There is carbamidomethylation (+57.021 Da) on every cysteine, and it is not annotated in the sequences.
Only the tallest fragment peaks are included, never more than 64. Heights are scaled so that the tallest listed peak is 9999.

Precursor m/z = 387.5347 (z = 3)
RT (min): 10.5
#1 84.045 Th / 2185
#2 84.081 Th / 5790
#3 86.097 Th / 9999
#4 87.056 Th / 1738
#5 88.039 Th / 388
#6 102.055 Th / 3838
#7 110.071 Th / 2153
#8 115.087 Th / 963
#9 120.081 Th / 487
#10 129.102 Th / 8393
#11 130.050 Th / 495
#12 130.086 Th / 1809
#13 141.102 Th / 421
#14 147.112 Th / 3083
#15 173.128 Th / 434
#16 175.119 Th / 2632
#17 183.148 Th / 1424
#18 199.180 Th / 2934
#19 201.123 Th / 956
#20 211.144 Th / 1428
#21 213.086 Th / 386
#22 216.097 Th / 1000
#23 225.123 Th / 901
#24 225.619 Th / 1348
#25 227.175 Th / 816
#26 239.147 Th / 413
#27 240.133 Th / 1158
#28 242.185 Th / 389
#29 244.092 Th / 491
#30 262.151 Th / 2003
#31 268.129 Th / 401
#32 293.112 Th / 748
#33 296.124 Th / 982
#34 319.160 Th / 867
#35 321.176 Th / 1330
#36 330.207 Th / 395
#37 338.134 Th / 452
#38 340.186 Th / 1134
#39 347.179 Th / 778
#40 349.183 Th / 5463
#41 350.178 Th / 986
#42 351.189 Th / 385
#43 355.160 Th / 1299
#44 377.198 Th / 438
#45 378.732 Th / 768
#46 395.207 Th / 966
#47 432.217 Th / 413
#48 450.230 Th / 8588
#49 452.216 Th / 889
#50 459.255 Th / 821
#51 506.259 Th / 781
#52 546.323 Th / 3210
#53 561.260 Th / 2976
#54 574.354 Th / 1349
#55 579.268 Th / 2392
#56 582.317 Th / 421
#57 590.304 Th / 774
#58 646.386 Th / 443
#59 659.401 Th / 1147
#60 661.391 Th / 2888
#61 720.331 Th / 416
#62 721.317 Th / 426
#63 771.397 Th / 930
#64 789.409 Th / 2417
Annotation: 84.045 imm. E-H2O, 84.081 imm. K-NH3, 86.097 imm. L/I, 87.056 a1, 102.055 imm. E, 175.119 y1, 183.148 internal-PL-CO, 211.144 internal-PL, 216.097 a2, 225.619 y4²⁺, 244.092 b2, 262.151 y2, 340.186 internal-PLE, 347.179 b6-H2O²⁺, 349.183 y3, 355.160 b3-NH3, 395.207 y7²⁺, 432.217 y4-H2O, 450.230 y4, 452.216 b4-NH3, 459.255 y8²⁺, 561.260 y5-H2O, 579.268 y5, 771.397 y7-H2O, 789.409 y7
Proposed sequence: NEKPLETSSR - secure
Modifications: none
Elemental formula: C47H81N15O19
Explained intensity: 58%
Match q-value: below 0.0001
Measured neutral mass: 1159.582 Da

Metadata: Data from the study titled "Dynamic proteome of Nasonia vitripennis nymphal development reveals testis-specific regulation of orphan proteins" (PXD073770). Sample species: Nasonia vitripennis. Proteins were subjected to digestion with trypsin. The instrument in this experiment was Q Exactive HF.